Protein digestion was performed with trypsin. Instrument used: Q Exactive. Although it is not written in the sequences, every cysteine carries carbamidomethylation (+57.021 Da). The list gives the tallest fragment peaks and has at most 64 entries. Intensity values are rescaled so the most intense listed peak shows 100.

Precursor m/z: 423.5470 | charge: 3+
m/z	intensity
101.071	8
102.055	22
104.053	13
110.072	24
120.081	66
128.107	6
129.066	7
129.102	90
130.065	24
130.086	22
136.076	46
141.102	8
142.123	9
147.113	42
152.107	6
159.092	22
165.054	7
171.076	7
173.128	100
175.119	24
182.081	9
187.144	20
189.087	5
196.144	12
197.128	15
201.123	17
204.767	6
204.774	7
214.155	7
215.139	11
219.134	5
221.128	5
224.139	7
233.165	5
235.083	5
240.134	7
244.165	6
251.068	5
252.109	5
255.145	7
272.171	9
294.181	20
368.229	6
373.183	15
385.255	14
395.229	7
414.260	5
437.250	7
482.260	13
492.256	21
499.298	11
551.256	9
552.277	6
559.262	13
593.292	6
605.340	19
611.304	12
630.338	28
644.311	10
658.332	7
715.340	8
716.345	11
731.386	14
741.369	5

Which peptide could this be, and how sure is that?
TDRWVESTFK
Posterior probability: 99%

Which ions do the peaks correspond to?
102.055: immonium E; 120.081: immonium F; 129.102: y1-H2O; 130.086: y1-NH3; 147.113: y1; 159.092: immonium W; 189.087: a2; 294.181: y2; 373.183: b3; 395.229: y3; 482.260: y4; 559.262: b4; 593.292: y5-H2O; 611.304: y5; 630.338: a5; 658.332: b5

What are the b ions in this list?
b3, b4 and b5.

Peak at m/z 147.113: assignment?
The peak at m/z 147.113 belongs to y1, i.e. the last residue (K), charge 1+.

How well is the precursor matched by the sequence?
That is an error of -0.4 ppm, since the calculated m/z is 423.5472.

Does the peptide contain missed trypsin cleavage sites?
1 altogether: after R3.